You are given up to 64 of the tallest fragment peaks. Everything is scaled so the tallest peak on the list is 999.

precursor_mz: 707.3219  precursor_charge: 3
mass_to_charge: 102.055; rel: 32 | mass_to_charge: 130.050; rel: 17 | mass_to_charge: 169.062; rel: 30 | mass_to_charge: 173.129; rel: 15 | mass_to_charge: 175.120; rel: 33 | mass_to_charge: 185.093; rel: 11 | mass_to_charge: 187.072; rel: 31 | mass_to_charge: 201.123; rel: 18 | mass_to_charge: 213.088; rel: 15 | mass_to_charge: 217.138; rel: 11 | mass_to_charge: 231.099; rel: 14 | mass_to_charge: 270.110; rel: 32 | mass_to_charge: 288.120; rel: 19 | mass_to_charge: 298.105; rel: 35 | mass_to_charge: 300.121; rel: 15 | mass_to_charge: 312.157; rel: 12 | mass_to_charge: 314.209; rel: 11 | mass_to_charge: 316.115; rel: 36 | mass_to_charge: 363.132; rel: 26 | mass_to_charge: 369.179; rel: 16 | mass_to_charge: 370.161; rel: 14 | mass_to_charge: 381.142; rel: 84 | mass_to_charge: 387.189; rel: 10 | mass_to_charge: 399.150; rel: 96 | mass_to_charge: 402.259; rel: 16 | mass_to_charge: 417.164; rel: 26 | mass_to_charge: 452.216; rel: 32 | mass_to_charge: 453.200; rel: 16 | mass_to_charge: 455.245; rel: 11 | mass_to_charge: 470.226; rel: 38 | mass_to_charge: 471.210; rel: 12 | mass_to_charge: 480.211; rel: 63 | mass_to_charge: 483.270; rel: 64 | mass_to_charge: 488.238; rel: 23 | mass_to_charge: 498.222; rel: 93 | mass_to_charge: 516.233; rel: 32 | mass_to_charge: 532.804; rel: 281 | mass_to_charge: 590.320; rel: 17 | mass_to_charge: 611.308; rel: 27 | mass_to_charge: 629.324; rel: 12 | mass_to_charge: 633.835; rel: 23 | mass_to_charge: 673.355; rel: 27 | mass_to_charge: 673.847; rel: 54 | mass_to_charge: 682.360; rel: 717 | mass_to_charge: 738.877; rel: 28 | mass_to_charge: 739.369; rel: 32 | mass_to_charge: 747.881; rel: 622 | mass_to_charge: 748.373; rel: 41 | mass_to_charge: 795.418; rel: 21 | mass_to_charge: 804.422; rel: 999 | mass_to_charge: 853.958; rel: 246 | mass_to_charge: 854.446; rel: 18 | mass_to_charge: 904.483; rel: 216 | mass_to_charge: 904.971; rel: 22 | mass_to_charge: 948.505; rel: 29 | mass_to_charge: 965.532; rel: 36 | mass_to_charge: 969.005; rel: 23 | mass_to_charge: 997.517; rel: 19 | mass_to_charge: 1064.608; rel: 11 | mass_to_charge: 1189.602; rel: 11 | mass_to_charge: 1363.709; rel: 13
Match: GTAAM[Oxidation]MMANGSAQQAAAHWAK (0.25); alternatively GTAAMM[Oxidation]MANGSAQQAAAHWAK (0.20); alternatively GTAAMMM[Oxidation]ANGSAQQAAAHWAK (0.15); alternatively something unlisted (0.40)
These differ only in where the modification sits.
Observed mass: 2118.944 Da
Ions assigned, assuming the first: 201.12: y2-NH3

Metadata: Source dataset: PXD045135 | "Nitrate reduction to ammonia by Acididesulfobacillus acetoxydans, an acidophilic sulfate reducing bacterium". The biological material was derived from Acididesulfobacillus acetoxydans. Conditions of this sample: strain: DSM 29876; material: cells; medium: anoxic basal medium with glycerol and yeast extract; time: mid-exponential phase; treatment: nitrate as electron acceptor (20 mM nitrate). Protease used: trypsin. Spectra were acquired by HCD fragmentation; the instrument was Orbitrap Exploris 480.